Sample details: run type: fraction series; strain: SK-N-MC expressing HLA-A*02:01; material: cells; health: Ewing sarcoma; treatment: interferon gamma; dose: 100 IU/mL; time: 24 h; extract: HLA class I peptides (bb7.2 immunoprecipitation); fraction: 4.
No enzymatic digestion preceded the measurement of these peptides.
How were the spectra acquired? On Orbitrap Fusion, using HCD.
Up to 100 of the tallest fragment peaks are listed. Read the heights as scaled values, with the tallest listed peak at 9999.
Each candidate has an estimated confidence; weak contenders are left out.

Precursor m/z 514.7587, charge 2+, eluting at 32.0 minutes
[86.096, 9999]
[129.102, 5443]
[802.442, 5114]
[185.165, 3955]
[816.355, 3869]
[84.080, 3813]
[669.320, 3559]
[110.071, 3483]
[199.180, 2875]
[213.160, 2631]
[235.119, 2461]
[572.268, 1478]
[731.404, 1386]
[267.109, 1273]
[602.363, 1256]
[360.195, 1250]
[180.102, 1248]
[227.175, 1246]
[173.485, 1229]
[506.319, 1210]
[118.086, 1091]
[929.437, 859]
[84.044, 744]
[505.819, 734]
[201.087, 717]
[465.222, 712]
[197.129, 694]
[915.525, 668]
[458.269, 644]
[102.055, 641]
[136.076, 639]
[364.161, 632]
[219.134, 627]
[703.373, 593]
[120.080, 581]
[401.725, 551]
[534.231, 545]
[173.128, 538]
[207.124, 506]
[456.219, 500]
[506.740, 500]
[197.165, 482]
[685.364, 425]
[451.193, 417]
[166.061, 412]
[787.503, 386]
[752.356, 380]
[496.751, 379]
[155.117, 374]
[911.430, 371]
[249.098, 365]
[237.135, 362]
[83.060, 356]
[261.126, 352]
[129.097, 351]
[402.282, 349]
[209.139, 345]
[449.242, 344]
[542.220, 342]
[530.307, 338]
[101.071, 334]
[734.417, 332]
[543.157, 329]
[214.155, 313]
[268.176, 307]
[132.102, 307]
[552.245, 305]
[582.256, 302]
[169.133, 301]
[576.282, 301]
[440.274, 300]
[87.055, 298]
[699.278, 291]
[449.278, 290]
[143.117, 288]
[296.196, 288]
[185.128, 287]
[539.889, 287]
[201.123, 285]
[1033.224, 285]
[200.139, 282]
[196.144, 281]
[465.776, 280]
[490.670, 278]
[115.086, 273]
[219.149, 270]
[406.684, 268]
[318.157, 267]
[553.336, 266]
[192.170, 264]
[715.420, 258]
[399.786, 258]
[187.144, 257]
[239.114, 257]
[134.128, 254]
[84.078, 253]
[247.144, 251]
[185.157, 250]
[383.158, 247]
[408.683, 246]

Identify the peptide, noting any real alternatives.
VLM(ox)PHESTV [99%]

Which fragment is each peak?
y1 118.086
y2 219.134
y5 572.268
y6 669.320
y7 816.355
y7^2+ 408.683
y8 929.437
y8^2+ 465.222
b2 213.160
b3 360.195
b8 911.430
b8^2+ 456.219
y2-18 201.123
y7-64 752.356
b3-64 296.196
b5-64 530.307
a2 185.165
int(PHE) 364.161
int(PHES) 451.193
int(PHEST) 552.245
Imm-E-18 84.044
Imm-L/I 86.096
Imm-E 102.055
Imm-H 110.071